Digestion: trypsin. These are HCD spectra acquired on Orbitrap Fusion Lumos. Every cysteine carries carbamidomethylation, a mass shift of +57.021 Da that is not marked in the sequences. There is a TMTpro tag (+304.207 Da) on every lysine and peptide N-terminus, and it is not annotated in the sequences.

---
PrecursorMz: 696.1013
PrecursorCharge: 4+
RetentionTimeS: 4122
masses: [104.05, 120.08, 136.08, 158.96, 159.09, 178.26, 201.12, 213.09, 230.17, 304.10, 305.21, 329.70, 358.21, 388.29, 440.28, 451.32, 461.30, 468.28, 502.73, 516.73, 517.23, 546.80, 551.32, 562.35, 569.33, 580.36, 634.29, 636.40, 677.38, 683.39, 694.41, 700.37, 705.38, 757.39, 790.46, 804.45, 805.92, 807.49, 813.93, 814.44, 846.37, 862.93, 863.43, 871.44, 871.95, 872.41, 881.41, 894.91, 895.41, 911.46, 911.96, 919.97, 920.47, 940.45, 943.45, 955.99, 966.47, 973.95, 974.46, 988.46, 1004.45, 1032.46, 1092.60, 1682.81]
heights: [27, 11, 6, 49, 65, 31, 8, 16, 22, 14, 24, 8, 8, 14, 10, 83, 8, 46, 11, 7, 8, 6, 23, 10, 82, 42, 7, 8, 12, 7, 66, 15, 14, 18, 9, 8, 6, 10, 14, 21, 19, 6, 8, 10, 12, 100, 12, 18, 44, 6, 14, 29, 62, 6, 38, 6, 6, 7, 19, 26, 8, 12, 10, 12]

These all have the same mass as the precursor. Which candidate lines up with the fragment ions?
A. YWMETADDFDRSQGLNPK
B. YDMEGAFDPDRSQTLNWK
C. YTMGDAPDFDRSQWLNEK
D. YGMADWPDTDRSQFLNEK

Pick C, YTMGDAPDFDRSQWLNEK. The number of matched b and y ions is 2 for A, 2 for B, 14 for C and 5 for D.

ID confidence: very strong
Fragment annotation:
imm. M: 104.05
imm. F: 120.08
imm. Y: 136.08
imm. W: 159.09
PD internal: 213.09
MGD internal: 304.10
intact tag: 305.21
a1: 440.28
y1: 451.32
b1: 468.28
b2-18: 551.32
y2-18: 562.35
b2: 569.33
y2: 580.36
y3-17: 677.38
y3: 694.41
b3: 700.37
b4: 757.39
y4-17: 790.46
y4: 807.49
y10^2+: 813.93
y10^2+ isotope: 814.44
y11-17^2+: 862.93
y11-17^2+ isotope: 863.43
y11^2+: 871.44
y11^2+ isotope: 871.95
b5: 872.41
b13^2+: 894.91
y12-17^2+: 911.46
y12-17^2+ isotope: 911.96
y12^2+: 919.97
y12^2+ isotope: 920.47
b6: 943.45